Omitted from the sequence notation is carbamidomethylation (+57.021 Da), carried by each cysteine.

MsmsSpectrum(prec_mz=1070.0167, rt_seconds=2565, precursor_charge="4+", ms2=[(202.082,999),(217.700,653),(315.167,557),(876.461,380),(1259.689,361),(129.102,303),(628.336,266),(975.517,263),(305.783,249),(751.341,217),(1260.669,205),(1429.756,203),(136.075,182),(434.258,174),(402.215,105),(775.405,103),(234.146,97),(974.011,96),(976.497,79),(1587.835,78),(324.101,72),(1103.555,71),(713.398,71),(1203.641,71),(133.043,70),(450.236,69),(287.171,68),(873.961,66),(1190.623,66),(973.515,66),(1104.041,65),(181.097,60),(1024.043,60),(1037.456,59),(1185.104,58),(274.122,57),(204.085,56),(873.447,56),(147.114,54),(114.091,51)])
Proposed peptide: SNLYCLKPTICSDQDNYCVTVSASAGIGNLVTFGHSLSK
Confidence in the match: 90%
Chemical formula: C183H290N50O62S3
Calculated mass: 4276.0239 Da
Intensity explained: 73%
Source protein: Lymphocyte antigen 6E (LY6E, Q16553)
Species: Homo sapiens
Neutral mass: 4276.038 Da
Matched peaks: y_1-H2O (129.102), immonium C(cam) (133.043), immonium Y (136.075), y_1 (147.114), b_2 (202.082), y_2 (234.146), int. CL (274.122), a_3 (287.171), b_3 (315.167), int. YC (324.101), int. CLK (402.215), y_4 (434.258), y_6 (628.336), b_6 (751.341), y_7 (775.405), y_18²⁺ (873.447), y_8 (876.461), y_20²⁺ (973.515), y_20²⁺ isotope (974.011), y_9 (975.517), b_8 (976.497), b_10 (1190.623), y_12 (1259.689), y_14 (1429.756), y_16 (1587.835)

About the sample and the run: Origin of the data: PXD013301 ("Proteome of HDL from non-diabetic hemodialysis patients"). Sample source (organism): Homo sapiens. Experimental condition: material: HDL from plasma; clinical group: healthy control (potential kidney donor). The proteins were cleaved with trypsin. Acquisition was done on Q Exactive.